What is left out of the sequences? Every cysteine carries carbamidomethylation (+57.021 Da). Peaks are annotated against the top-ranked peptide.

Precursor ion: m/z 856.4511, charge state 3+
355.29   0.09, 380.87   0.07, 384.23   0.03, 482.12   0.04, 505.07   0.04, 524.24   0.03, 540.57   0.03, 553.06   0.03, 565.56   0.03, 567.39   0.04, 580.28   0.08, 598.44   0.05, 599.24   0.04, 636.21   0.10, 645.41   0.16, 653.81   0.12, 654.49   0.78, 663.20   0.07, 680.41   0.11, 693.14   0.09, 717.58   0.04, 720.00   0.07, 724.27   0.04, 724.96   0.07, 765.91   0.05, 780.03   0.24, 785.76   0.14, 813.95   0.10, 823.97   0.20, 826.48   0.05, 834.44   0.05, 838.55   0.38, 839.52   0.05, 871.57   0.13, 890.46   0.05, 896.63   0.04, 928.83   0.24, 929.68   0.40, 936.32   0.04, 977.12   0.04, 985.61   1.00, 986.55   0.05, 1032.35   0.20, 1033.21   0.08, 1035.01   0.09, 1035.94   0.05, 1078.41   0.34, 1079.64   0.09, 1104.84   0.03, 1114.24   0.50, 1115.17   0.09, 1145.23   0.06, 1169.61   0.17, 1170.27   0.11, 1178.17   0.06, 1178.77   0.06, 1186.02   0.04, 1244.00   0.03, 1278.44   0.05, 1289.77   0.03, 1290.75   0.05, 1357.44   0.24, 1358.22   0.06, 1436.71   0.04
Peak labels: y4 524.24, y6^2+ 355.29, y12 1289.77, y12^2+ 645.41, y13 1436.71, y14^2+ 813.95, y15^2+ 871.57, y16^2+ 928.83, y17^2+ 985.61, y18^2+ 1035.01, y19^2+ 1078.41, y20^2+ 1114.24, y21^2+ 1178.17, y21^3+ 785.76, b6 598.44, b8 826.48, b11 1278.44, b6-H2O 580.28
Suggested sequence: VLQASVLDDW[Trp->Kynurenin]FPLQGGQGQVHLR
Chance of being right: 0.90
Mods: oxidation to kynurenine on W10 | Molecular formula: C115H179N33O34 | Calculated mass: 2566.3292 Da | Precursor mass error: +0.9 ppm | Backbone bonds with an ion: 12 of 22 | Taxon: Homo sapiens | Measured neutral mass: 2566.331 Da | Residues whose order the peaks leave open: V1-L2, P12-Q17, G18-Q19, V20-R23

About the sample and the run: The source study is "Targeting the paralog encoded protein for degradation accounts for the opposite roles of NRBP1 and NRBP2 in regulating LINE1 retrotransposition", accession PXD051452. The sample derives from Homo sapiens. Digestion protease: trypsin. The fragment scans are low resolution (about ±0.5 m/z).